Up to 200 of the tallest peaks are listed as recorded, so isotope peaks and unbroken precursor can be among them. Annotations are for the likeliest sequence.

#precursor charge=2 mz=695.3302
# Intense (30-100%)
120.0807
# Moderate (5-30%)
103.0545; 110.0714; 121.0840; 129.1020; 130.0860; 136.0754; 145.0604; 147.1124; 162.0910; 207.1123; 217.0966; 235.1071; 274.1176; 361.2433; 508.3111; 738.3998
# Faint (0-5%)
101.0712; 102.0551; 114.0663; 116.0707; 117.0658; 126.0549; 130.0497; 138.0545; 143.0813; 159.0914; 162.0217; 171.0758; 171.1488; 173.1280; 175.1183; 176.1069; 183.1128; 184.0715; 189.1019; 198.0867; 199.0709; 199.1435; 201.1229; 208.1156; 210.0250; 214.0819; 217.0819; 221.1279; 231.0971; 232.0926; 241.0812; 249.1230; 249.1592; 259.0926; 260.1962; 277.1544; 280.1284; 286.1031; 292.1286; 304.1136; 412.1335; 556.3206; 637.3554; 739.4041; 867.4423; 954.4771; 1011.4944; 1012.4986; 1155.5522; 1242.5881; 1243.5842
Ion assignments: y1 +K (147.1124), y2 +L (260.1962), y3 +T (361.2433), y4 +F (508.3111), y5 +E (637.3554), y6 +T (738.3998), y7 +E (867.4423), y8 +S (954.4771), y9 +G (1011.4944), y11 +GS (1155.5522), y12 +S (1242.5881), b2 +FS (235.1071), b3 +G (292.1286), y1-H2O (129.1020), y1-NH3 (130.0860), b2-H2O (217.0966), b3-H2O (274.1176), a2 (207.1123), int. SG-CO (117.0658), int. SG (145.0604), int. SE-H2O (199.0709), int. SGS-H2O (214.0819), int. SE (217.0819), int. FT-CO (221.1279), int. ET (231.0971), int. SGS (232.0926), int. FT (249.1230), imm(E) (102.0551), imm(F) (120.0807), imm(F) M+1 (121.0840), a2 M+1 (208.1156), y6 M+1 (739.4041), y9 M+1 (1012.4986), y12 M+1 (1243.5842)
Top hit: FSGSGSETEFTLK (firm)
Mods: none
Intensity explained: 75%
Bonds covered: 12 of 12
Measured neutral mass: 1388.646 Da

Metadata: The material is from Rattus norvegicus. Conditions of this sample: method: nanoLC-MS/MS, data-dependent acquisition, label-free. Peptides were generated by digestion with trypsin.